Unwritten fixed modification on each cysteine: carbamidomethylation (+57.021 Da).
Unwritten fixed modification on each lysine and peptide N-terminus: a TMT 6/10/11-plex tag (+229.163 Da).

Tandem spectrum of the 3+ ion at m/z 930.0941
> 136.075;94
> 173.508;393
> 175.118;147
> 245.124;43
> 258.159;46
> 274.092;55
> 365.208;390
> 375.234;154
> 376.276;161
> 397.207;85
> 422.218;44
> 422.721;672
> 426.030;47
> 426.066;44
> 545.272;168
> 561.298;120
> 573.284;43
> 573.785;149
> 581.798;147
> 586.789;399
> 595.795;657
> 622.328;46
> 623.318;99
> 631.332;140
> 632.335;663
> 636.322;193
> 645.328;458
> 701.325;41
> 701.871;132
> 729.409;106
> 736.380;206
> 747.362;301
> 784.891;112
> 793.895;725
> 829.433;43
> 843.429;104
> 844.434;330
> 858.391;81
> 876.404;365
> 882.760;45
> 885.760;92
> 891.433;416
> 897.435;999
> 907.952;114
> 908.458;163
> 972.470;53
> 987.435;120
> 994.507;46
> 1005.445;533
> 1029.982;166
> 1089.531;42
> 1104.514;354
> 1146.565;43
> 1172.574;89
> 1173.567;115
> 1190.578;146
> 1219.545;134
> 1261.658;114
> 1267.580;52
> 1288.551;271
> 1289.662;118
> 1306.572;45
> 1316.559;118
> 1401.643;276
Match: ERVDDSTGTVIS[Phospho]DVEEDAGELSR (very strong, 99%)
Modifications: phosphorylation on S12
Chemical formula: C107[13C]4H184N30[15N]O50P
Mass error: -1.6 ppm
Matched intensity: 77%
Source protein: Afadin- and alpha-actinin-binding protein (SSX2IP, Q9Y2D8)
Protein positions: 301-323
Taxon: Homo sapiens
Observed mass: 2787.260 Da
What each peak is:
> 136.075;94 unknown
> 173.508;393 unknown
> 175.118;147 y1+
> 245.124;43 y2-NH3+
> 258.159;46 b2++
> 274.092;55 unknown
> 365.208;390 b4++
> 375.234;154 y3+
> 376.276;161 unknown
> 397.207;85 unknown
> 422.218;44 unknown
> 422.721;672 b5++
> 426.030;47 unknown
> 426.066;44 unknown
> 545.272;168 b8++
> 561.298;120 y5+
> 573.284;43 unknown
> 573.785;149 unknown
> 581.798;147 unknown
> 586.789;399 b9-H2O++
> 595.795;657 b9++
> 622.328;46 unknown
> 623.318;99 unknown
> 631.332;140 unknown
> 632.335;663 y6+
> 636.322;193 b10-H2O++
> 645.328;458 b10++
> 701.325;41 y13-H3PO4++
> 701.871;132 b11++
> 729.409;106 b4+
> 736.380;206 b12-H3PO4++
> 747.362;301 y7+
> 784.891;112 unknown
> 793.895;725 b13-H3PO4++
> 829.433;43 unknown
> 843.429;104 b14-H3PO4++
> 844.434;330 b5+
> 858.391;81 y8-H2O+
> 876.404;365 y8+
> 882.760;45 unknown
> 885.760;92 unknown
> 891.433;416 unknown
> 897.435;999 parent-H3PO4+++
> 907.952;114 b15-H3PO4++
> 908.458;163 b15-H3PO4++ isotope
> 972.470;53 b16-H3PO4++
> 987.435;120 y9-H2O+
> 994.507;46 unknown
> 1005.445;533 y9+
> 1029.982;166 b17-H3PO4++
> 1089.531;42 b8+
> 1104.514;354 y10+
> 1146.565;43 unknown
> 1172.574;89 b9-H2O+
> 1173.567;115 unknown
> 1190.578;146 b9+
> 1219.545;134 y11+
> 1261.658;114 a10+
> 1267.580;52 unknown
> 1288.551;271 unknown
> 1289.662;118 b10+
> 1306.572;45 unknown
> 1316.559;118 unknown
> 1401.643;276 y13-H3PO4+

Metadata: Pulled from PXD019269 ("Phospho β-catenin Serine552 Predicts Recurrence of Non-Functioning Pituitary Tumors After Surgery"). The sample analysed here came from Homo sapiens. Sample details: material: pituitary tumour tissue; clinical group: non-functioning pituitary tumour; extract: TiO2 phosphopeptide enrichment; tmt channels: non-invasive/non-recurrent (126), invasive (127, 129), recurrent (130); fraction: bRPLC fraction 7. The peptides result from digestion with trypsin. Recorded with HCD fragmentation (instrument: LTQ Orbitrap).